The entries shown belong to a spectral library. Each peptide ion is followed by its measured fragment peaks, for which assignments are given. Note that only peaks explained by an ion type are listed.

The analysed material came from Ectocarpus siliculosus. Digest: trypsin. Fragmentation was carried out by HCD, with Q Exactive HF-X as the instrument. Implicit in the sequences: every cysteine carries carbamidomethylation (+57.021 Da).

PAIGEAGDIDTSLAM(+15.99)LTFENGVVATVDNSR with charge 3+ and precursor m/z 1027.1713
215.138|1648 (int. LT)
277.118|1153 (int. FE)
282.180|1353 (b3)
376.193|3680 (y3)
468.247|1329 (b5)
491.223|1913 (y4)
590.290|2065 (y5)
691.338|5022 (y6)
711.320|1449 (b8)
762.376|7720 (y7)
824.412|2434 (b9)
861.448|10000 (y8)
939.432|1587 (b10)
960.492|1608 (y9)
1017.518|2991 (y10)
1040.486|1324 (b11)
1109.511|1808 (b12-H2O)
1127.520|2275 (b12)
1131.578|4208 (y11)
1222.588|1186 (b13-H2O)
1240.594|1398 (b13)
1243.575|1301 (y12-NH3)
1260.607|3892 (y12)
1311.627|2137 (b14)
1407.671|2584 (y13)
1458.688|1608 (b15)
1491.712|1571 (y29++)
1508.704|3201 (y14)
Confidence: 99%

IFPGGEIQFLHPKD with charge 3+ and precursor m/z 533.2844
120.081|10000 (F immonium)
127.087|749 (int. PG-CO)
155.081|1635 (int. PG)
212.103|1409 (int. PGG)
226.155|3672 (int. PK)
233.165|9917 (a2)
235.119|993 (int. HP)
244.092|1216 (int. GGE)
261.159|2235 (b2)
262.138|1362 (y2)
341.145|5220 (int. PGGE)
359.192|7495 (y3)
398.218|1436 (int. FLH)
446.566|2271 (y12+++)
454.229|1826 (int. PGGEI)
478.240|1438 (y4-H2O)
496.251|2054 (y4)
582.288|1313 (int. PGGEIQ)
609.334|1076 (y5)
620.820|839 (y11++)
621.319|873 (y11++ M+1)
669.344|3271 (y12++)
756.402|2292 (y6)
842.438|814 (b8)
867.434|1154 (y7-NH3)
884.460|1361 (y7)
997.546|872 (y8)
1240.628|1299 (y11)
Confidence: 99%